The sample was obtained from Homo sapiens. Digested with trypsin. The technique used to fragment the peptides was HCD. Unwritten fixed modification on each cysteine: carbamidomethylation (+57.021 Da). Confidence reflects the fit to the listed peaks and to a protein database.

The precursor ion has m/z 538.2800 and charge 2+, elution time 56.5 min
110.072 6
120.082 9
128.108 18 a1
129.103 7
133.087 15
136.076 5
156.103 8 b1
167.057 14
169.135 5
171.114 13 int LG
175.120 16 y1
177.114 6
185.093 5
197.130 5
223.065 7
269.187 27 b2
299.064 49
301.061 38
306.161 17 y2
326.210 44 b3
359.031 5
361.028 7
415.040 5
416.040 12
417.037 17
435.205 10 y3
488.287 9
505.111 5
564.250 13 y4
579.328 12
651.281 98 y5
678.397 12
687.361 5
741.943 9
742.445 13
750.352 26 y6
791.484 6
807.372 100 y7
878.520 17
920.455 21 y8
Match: (+42.01)-ILGVSEEMR, 0.99
Modifications: acetylation on the N-terminus; Elemental formula: C45H78N12O16S; Theoretical neutral mass: 1074.5379 Da; Source protein: Breast cancer anti-estrogen resistance protein 3 (BCAR3, O75815); Location: 566-574; Protein's organism: Homo sapiens; Measured neutral mass: 1074.545 Da; Order taken from the database: none